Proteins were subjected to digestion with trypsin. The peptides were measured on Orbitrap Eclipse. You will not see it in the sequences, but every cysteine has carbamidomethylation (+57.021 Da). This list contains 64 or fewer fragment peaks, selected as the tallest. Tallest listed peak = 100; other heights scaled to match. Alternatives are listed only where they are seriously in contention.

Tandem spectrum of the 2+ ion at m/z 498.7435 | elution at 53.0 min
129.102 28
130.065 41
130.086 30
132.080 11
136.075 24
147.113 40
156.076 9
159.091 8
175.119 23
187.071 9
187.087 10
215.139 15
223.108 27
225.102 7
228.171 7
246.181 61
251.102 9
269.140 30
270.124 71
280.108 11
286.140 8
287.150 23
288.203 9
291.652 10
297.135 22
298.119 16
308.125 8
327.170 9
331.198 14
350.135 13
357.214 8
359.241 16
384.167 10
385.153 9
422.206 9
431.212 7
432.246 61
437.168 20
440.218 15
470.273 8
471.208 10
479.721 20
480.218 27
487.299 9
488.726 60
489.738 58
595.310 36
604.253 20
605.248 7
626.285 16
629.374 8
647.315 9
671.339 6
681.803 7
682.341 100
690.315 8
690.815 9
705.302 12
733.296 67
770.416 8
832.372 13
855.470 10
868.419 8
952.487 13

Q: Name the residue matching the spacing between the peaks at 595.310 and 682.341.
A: The residue matching the gap of 87.031 is serine (S), residue mass 87.032.

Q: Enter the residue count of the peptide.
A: Number of residues: 8.

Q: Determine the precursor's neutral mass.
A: 995.472 Da, where the mass equals 2 times (m/z − 1.00728).

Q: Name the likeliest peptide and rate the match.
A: QWSYGEVK (high)

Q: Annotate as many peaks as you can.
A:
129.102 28 y1-H2O
130.065 41 ?
130.086 30 y1-NH3
132.080 11 ?
136.075 24 imm Y
147.113 40 y1
156.076 9 ?
159.091 8 imm W
175.119 23 ?
187.071 9 GE internal
187.087 10 ?
215.139 15 ?
223.108 27 SY-CO internal
225.102 7 ?
228.171 7 y2-H2O
246.181 61 y2
251.102 9 SY internal
269.140 30 ?
270.124 71 ?
280.108 11 ?
286.140 8 GEV internal
287.150 23 a2
288.203 9 ?
291.652 10 ?
297.135 22 b2-H2O
298.119 16 b2-NH3
308.125 8 SYG internal
327.170 9 ?
331.198 14 ?
350.135 13 YGE internal
357.214 8 y3-H2O
359.241 16 ?
384.167 10 b3-H2O
385.153 9 b3-NH3
422.206 9 ?
431.212 7 ?
432.246 61 y4
437.168 20 SYGE internal
440.218 15 ?
470.273 8 ?
471.208 10 ?
479.721 20 ?
480.218 27 ?
487.299 9 ?
488.726 60 ?
489.738 58 p-H2O^2
595.310 36 y5
604.253 20 b5-H2O
605.248 7 ?
626.285 16 ?
629.374 8 ?
647.315 9 ?
671.339 6 ?
681.803 7 ?
682.341 100 y6
690.315 8 ?
690.815 9 ?
705.302 12 ?
733.296 67 b6-H2O
770.416 8 ?
832.372 13 ?
855.470 10 ?
868.419 8 y7
952.487 13 ?

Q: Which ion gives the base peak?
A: m/z 682.341 is identified as y6, representing the last 6 residues (SYGEVK), charge 1+.

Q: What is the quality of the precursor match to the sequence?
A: Expected m/z 498.7429; deviation +1.2 ppm.